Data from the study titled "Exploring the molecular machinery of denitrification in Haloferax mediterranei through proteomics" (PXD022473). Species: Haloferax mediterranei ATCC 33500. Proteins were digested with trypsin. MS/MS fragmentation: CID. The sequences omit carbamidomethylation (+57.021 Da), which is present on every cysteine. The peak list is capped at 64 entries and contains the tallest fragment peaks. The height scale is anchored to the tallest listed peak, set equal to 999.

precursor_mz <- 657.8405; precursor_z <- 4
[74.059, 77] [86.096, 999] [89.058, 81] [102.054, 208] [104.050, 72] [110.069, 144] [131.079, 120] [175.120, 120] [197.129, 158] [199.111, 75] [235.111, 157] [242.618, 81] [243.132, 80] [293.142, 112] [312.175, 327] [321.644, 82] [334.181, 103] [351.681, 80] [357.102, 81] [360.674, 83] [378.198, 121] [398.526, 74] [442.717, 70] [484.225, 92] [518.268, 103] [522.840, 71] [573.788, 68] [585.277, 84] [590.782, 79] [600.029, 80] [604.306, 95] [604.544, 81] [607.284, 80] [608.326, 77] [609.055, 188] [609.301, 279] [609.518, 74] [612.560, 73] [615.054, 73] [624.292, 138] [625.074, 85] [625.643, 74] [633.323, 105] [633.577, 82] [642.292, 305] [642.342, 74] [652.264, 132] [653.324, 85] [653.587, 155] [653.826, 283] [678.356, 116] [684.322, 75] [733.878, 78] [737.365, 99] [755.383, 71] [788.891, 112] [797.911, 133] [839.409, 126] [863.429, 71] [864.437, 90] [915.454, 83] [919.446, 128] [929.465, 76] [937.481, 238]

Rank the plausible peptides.
VPHSSGLLNEQVRPETELGTGDHR
Assignment confidence: very high, 99%

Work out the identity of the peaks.
86.10: Imm-L/I; 102.05: Imm-E; 110.07: Imm-H; 175.12: y1; 197.13: b2; 242.62: y4^2; 293.14: y5^2; 312.18: y2; 378.20: y7^2; 442.72: y8^2; 484.23: y4; 585.28: y5; 624.29: y6-H2O; 642.29: y6; 653.32: prec-H2O^4; 653.59: prec-NH3^4; 678.36: b7; 733.88: y13^2; 737.37: y7-H2O; 755.38: y7; 788.89: y14-H2O^2; 797.91: y14^2; 864.44: b16-NH3^2; 919.45: y16^2; 937.48: b17^2

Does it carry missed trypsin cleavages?
Missed cleavages: none.

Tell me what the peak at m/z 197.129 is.
m/z: 197.129 | Ion: b2 | Description: the first 2 residues (VP), charge 1+

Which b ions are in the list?
b2, b7 and b17.

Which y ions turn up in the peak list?
y1, y2, y4, y5, y6, y7, y8, y13, y14 and y16.